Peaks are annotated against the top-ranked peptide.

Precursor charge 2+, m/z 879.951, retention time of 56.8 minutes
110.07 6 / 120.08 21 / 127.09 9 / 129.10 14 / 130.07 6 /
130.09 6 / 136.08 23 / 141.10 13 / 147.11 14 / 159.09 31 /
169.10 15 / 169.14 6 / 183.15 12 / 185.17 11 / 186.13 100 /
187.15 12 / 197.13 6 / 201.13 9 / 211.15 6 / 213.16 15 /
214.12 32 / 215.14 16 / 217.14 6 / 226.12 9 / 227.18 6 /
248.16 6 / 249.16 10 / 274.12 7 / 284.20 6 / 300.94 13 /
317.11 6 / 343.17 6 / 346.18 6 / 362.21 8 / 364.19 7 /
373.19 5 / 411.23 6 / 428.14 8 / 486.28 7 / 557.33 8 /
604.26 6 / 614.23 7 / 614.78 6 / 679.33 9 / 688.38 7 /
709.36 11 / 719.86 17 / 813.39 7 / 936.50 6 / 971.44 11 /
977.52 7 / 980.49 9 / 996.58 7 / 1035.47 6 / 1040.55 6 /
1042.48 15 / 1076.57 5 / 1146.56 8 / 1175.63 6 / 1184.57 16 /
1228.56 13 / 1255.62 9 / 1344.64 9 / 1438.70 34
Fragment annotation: [(147.11, "y1"), (709.36, "y7"), (980.49, "y10"), (1184.57, "y12"), (1255.62, "y13"), (215.14, "b2"), (362.21, "b3"), (129.10, "y1-18"), (130.09, "y1-17"), (201.13, "y2-17"), (197.13, "b2-18"), (486.28, "b5-18"), (187.15, "a2"), (120.08, "imm. F")]
Match: TIFAAAGFVGN[Deamidated]GAFSEAK [0.80]
Precursor neutral mass: 1757.887 Da

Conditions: Sample details: material: bacterial cells; medium: meat simulation medium; time: exponential growth phase. The peptides result from digestion with trypsin. These are HCD spectra acquired on Q Exactive HF-X.